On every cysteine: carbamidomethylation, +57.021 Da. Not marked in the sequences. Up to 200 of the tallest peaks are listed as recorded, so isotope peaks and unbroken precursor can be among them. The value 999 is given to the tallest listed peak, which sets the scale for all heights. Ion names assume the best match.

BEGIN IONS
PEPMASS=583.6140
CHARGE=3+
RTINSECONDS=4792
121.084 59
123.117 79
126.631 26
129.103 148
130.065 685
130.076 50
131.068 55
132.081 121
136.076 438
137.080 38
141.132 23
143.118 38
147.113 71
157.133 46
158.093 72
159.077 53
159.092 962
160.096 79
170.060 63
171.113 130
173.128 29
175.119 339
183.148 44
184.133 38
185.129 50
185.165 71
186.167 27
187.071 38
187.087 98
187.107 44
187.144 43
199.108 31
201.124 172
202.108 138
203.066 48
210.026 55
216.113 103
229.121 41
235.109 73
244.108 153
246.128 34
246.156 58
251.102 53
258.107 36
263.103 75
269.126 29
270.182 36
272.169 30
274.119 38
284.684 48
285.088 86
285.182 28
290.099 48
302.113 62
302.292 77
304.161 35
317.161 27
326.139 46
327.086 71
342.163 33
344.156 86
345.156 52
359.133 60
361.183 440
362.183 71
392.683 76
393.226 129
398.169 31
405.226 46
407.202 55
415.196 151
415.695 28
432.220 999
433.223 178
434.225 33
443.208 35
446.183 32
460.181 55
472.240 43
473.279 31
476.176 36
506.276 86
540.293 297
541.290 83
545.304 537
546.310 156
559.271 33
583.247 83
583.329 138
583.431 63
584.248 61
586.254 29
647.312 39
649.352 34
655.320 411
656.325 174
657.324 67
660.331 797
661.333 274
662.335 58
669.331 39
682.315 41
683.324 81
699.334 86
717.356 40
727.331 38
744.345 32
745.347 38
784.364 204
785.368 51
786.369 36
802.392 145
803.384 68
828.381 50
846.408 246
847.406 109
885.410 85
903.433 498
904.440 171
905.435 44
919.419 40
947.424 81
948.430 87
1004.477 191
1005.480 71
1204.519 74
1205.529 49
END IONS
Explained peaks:
- 175.119: y_1
- 304.161: y_2
- 361.183: y_3
- 432.220: y_4
- 545.304: y_5
- 660.331: y_6
- 1004.477: y_9
- 171.113: b_2
- 270.182: b_3
- 472.240: b_5
- 559.271: b_6
- 745.347: b_7
- 846.408: b_8
- 1204.519: b_11
- 158.093: y_1-NH3
- 344.156: y_3-NH3
- 415.196: y_4-NH3
- 443.208: y_8-H2O++
- 828.381: b_8-H2O
- 885.410: b_9-H2O
- 143.118: a_2
- 717.356: a_7
- 157.133: internal IA-CO
- 159.077: internal TG
- 185.129: internal IA
- 187.071: internal GE
- 187.107: internal VS
- 203.066: internal SD
- 216.113: internal GW-CO
- 244.108: internal GW
- 258.107: internal AGE
- 274.119: internal SW
- 290.099: internal SDS
- 302.113: internal WD
- 345.156: internal WTG
- 359.133: internal GWD
- 460.181: internal TGWD
- 476.176: internal SDSW
- 159.092: imm(W)
- 160.096: imm(W) M+1
- 362.183: y_3 M+1
- 433.223: y_4 M+1
- 434.225: y_4 M+2
- 546.310: y_5 M+1
- 661.333: y_6 M+1
- 662.335: y_6 M+2
- 847.406: b_8 M+1
- 1005.480: y_9 M+1
- 1205.529: b_11 M+1
Putative peptide: LGVSDSWTGWDIAGER
Assignment confidence: confident
Next best: none close
Formula: C77H113N21O26; Intensity explained: 51%; Backbone bonds with an ion: 12 of 15; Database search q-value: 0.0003; Protein match: Photosystem II CP47 reaction center protein (psbB, D1J718); Taxon: Ectocarpus siliculosus

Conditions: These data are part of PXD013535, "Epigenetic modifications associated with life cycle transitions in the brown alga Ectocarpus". organism=Ectocarpus siliculosus. Conditions of this sample: strain: Ec32; material: histones from isolated nuclei; extract: acid-extracted histones, SDS-PAGE gel band, protease digest. The protease here was trypsin. The fragmentation method was HCD, and the measurements were made on Q Exactive HF-X.